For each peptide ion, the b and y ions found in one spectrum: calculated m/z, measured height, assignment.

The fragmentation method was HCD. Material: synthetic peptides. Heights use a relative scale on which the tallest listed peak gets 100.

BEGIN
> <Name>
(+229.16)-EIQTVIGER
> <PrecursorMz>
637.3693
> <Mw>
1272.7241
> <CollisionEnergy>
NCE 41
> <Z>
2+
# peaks
175.119[100] [y1] 304.162[5] [y2] 359.213[81] [b1] 361.183[16] [y3]
472.297[38] [b2] 474.267[16] [y4] 573.336[12] [y5] 600.355[55] [b3]
674.383[16] [y6] 701.403[78] [b4] 800.472[38] [b5] 802.442[17] [y7]
913.556[8] [b6] 915.526[38] [y8] 970.577[6] [b7]
END

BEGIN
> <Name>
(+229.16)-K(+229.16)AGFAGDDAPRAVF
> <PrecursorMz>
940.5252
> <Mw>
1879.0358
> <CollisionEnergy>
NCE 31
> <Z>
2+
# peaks
492.293[1] [y4] 553.324[3] [b7++] 587.428[20] [b1] 589.346[11] [y5]
610.837[8] [b8++] 646.356[4] [b9++] 658.465[7] [b2] 660.383[100] [y6]
715.487[3] [b3] 772.933[10] [b11++] 775.410[38] [y7] 808.451[4] [b12++]
857.986[11] [b13++] 933.592[4] [b5] 947.458[3] [y9] 990.614[1] [b6]
1018.495[3] [y10] 1105.641[25] [b7] 1165.564[1] [y11] 1220.668[48] [b8]
1291.705[5] [b9] 1293.622[7] [y13]
END

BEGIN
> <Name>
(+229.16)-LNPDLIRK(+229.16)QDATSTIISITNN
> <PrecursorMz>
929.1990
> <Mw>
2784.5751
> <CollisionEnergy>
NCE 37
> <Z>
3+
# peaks
133.061[14] [y1] 247.104[34] [y2] 343.254[31] [b1] 348.151[33] [y3]
457.297[33] [b2] 461.235[5] [y4] 526.327[3] [b7++] 669.377[59] [b4]
704.956[3] [b8++] 768.985[7] [b9++] 782.461[3] [b5] 826.498[100] [b10++]
862.017[5] [b11++] 912.541[7] [b12++] 956.057[14] [b13++] 1006.581[67] [b14++]
1063.123[67] [b15++] 1119.665[33] [b16++] 1163.181[26] [b17++]
END

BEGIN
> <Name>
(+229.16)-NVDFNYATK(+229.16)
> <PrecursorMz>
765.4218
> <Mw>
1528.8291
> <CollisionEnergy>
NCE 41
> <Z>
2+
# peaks
344.213[75] [b1] 376.276[41] [y1] 443.282[25] [b2] 477.323[40] [y2]
548.361[35] [y3] 558.308[100] [b3] 705.377[20] [b4] 711.424[21] [y4]
819.420[45] [b5] 825.467[12] [y5] 972.535[21] [y6] 982.483[22] [b6]
1053.520[12] [b7] 1087.562[11] [y7] 1154.568[5] [b8] 1186.631[5] [y8]
END

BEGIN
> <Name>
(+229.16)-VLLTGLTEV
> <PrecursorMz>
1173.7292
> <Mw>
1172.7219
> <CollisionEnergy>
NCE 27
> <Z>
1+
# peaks
329.239[35] [b1] 348.177[2] [y3] 442.323[49] [b2] 461.261[1] [y4]
555.407[82] [b3] 619.330[4] [y6] 656.454[71] [b4] 713.476[45] [b5]
732.414[4] [y7] 826.560[100] [b6] 845.498[8] [y8] 927.608[61] [b7]
1056.650[63] [b8]
END

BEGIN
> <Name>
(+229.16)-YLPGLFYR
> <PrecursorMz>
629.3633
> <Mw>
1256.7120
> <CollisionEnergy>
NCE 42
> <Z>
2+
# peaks
175.119[63] [y1] 338.182[11] [y2] 393.234[100] [b1] 485.251[7] [y3]
506.318[65] [b2] 598.335[3] [y4] 603.370[2] [b3] 655.356[8] [y5]
660.392[52] [b4] 752.409[40] [y6] 773.476[29] [b5] 865.493[15] [y7]
920.544[7] [b6]
END

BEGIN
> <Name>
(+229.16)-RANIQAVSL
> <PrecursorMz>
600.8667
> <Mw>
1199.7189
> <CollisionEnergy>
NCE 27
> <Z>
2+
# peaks
132.102[2] [y1] 219.134[20] [y2] 318.202[3] [y3] 342.721[1] [b4++]
386.271[1] [b1] 406.751[10] [b5++] 442.269[29] [b6++] 491.803[100] [b7++]
517.298[1] [y5] 535.319[54] [b8++] 571.351[1] [b3] 684.435[2] [b4]
812.494[3] [b5] 883.531[6] [b6] 982.600[8] [b7] 1069.632[1] [b8]
END

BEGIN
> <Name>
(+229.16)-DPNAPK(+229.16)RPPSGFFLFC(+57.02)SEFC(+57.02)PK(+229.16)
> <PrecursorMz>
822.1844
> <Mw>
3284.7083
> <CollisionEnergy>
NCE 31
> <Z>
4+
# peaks
237.168[12] [y2++] 317.183[9] [y3++] 345.197[21] [b1] 376.276[18] [y1]
473.328[100] [y2] 624.017[3] [b13+++] 633.359[33] [y3] 661.712[12] [b14+++]
710.735[12] [b15+++] 764.078[12] [b16+++] 780.428[27] [y4] 793.089[9] [b17+++]
836.103[30] [b18+++] 885.126[15] [b19+++] 909.470[9] [y5] 935.522[6] [b13++]
938.470[12] [b20+++] 992.064[9] [b14++] 996.502[15] [y6] 1065.599[9] [b15++]
1145.614[3] [b16++] 1156.533[9] [y7] 1253.651[9] [b18++]
END

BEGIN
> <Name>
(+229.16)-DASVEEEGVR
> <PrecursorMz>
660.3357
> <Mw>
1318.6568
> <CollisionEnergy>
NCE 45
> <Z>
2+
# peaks
175.119[100] [y1] 274.187[4] [y2] 331.209[61] [y3] 345.197[54] [b1]
416.234[24] [b2] 460.251[35] [y4] 503.266[62] [b3] 589.294[24] [y5]
602.335[35] [b4] 718.337[5] [y6] 731.377[45] [b5] 817.405[4] [y7]
860.420[25] [b6] 904.437[7] [y8] 975.474[31] [y9] 989.462[7] [b7]
1046.484[9] [b8] 1145.552[4] [b9]
END

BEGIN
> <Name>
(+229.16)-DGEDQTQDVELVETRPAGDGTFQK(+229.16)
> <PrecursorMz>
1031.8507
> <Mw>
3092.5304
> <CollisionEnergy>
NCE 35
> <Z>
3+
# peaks
345.197[47] [b1] 376.276[90] [y1] 402.219[9] [b2] 504.334[19] [y2]
526.782[26] [y8++] 531.261[26] [b3] 575.309[8] [y9++] 646.288[100] [b4]
703.883[36] [y11++] 752.450[6] [y4] 768.404[8] [y12++] 774.347[32] [b5]
809.472[75] [y5] 874.481[13] [y14++] 924.499[4] [y6] 939.002[4] [y15++]
972.971[6] [b15++] 981.520[14] [y7] 988.536[33] [y16++] 1003.453[15] [b7]
1021.497[5] [b16++] 1052.557[15] [y8] 1118.480[64] [b8] 1143.040[21] [b19++]
1149.610[42] [y9] 1160.603[5] [y19++] 1171.551[20] [b20++] 1217.548[12] [b9]
1224.632[9] [y20++] 1282.146[5] [y21++] 1295.609[4] [b22++] 1346.591[30] [b10]
1375.177[5] [y23++] 1406.759[5] [y11] 1535.802[5] [y12] 1558.743[7] [b12]
1687.786[5] [b13]
END

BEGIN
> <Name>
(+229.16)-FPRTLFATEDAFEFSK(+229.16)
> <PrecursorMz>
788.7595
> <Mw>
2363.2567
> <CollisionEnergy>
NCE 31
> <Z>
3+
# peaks
376.276[24] [y1] 377.239[8] [b1] 463.308[32] [y2] 582.342[4] [b8++]
610.376[52] [y3] 646.864[16] [b9++] 704.377[100] [b10++] 739.419[40] [y4]
739.896[48] [b11++] 813.430[36] [b12++] 877.951[52] [b13++] 886.487[24] [y5]
951.485[12] [b14++] 957.524[28] [y6] 994.520[12] [y15++] 995.001[16] [b15++]
1072.551[12] [y7] 1201.594[4] [y8] 1407.747[4] [b10] 1478.784[4] [b11]
END